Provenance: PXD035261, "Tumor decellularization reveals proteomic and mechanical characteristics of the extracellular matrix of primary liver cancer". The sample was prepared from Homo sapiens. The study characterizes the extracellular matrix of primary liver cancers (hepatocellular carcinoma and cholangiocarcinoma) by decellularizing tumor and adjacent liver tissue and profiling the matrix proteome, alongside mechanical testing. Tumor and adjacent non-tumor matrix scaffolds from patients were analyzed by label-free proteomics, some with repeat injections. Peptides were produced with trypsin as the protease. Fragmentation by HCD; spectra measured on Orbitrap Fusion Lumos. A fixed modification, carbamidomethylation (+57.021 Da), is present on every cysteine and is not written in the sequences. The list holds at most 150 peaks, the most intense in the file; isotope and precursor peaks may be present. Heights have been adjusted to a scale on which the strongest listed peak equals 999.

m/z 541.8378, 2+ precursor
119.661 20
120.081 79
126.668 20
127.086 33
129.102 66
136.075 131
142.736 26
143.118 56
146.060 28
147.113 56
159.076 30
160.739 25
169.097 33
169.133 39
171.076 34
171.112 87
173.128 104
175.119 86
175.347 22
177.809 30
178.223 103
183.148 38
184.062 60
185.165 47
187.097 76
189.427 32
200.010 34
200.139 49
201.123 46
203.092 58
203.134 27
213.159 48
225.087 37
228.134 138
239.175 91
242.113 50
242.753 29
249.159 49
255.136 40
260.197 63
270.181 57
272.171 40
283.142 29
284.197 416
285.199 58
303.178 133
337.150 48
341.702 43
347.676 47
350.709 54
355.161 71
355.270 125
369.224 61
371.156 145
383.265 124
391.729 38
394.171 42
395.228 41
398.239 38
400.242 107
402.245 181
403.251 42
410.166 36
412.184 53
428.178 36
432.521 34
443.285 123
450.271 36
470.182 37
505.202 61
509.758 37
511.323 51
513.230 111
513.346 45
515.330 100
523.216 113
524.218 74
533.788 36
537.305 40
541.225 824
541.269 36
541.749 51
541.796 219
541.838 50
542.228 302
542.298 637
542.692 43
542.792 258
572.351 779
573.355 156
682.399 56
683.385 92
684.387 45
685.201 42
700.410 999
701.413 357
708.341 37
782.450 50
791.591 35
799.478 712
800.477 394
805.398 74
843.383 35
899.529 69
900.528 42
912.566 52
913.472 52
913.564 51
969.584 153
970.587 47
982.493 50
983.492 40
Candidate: LGIVQGIVGAR, probability 99%
PTMs: none
Theoretical neutral mass: 1081.6608 Da
Precursor mass error: +0.2 ppm
Explained intensity: 50%
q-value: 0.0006
Protein: Laminin subunit beta-2 (LAMB2, P55268)
Protein's organism: Homo sapiens
Measured neutral mass: 1081.661 Da
Residues the ladder does not order: G9-A10
Fragment matches: 175.119 -> y1, 303.178 -> y3, 402.245 -> y4, 515.330 -> y5, 572.351 -> y6, 700.410 -> y7, 350.709 -> y7++, 799.478 -> y8, 400.242 -> y8++, 912.566 -> y9, 969.584 -> y10, 171.112 -> b2, 284.197 -> b3, 383.265 -> b4, 511.323 -> b5, 683.385 -> y7-NH3, 782.450 -> y8-NH3, 391.729 -> y8-NH3++, 143.118 -> a2, 355.270 -> a4, 541.838 -> precursor++, 185.165 -> internal IV-CO, 200.139 -> internal VQ-CO, 213.159 -> internal IV, 228.134 -> internal VQ, 270.181 -> internal GIV, 398.239 -> internal GIVQ, 285.199 -> b3 isotope, 403.251 -> y4 isotope, 573.355 -> y6 isotope, 684.387 -> y7-NH3 isotope, 701.413 -> y7 isotope, 800.477 -> y8 isotope, 913.564 -> y9 isotope, 970.587 -> y10 isotope